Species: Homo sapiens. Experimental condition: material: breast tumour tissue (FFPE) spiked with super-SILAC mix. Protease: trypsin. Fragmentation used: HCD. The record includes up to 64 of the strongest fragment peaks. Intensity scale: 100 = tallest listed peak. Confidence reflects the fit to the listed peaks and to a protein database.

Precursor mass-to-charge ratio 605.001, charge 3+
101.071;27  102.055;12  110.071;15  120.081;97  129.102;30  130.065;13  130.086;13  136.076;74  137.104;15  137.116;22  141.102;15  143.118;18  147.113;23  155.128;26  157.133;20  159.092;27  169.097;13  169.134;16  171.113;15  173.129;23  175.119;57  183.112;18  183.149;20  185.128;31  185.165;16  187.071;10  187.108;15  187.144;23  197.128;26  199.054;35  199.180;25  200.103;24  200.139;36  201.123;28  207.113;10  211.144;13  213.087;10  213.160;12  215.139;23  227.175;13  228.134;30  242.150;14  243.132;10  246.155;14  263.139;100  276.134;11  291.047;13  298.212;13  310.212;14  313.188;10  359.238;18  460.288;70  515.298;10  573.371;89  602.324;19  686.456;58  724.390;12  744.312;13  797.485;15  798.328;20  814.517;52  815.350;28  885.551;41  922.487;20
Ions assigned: 175.119 y1+ +R, 246.155 y2+ +A, 359.238 y3+ +L, 460.288 y4+ +T, 573.371 y5+ +L, 686.456 y6+ +L, 814.517 y7+ +Q, 885.551 y8+ +A, 228.134 b2+ +IN, 744.312 b7+, 815.350 b8+ +A, 797.485 y7-NH3+, 798.328 b8-NH3+, 200.139 a2+, 313.188 internal LAQ, 101.071 immonium Q, 102.055 immonium E
Sequences that fit:
- INSENADALAQLLTLAR (confident)
Chemical formula: C77H133N23O27
Calculated mass: 1811.9741 Da
Bonds covered: 11 of 16
From protein: E3 ubiquitin-protein ligase UBR1 (UBR1, Q8IWV7)
Organism: Homo sapiens
Order taken from the database: I1-N2, S3-D7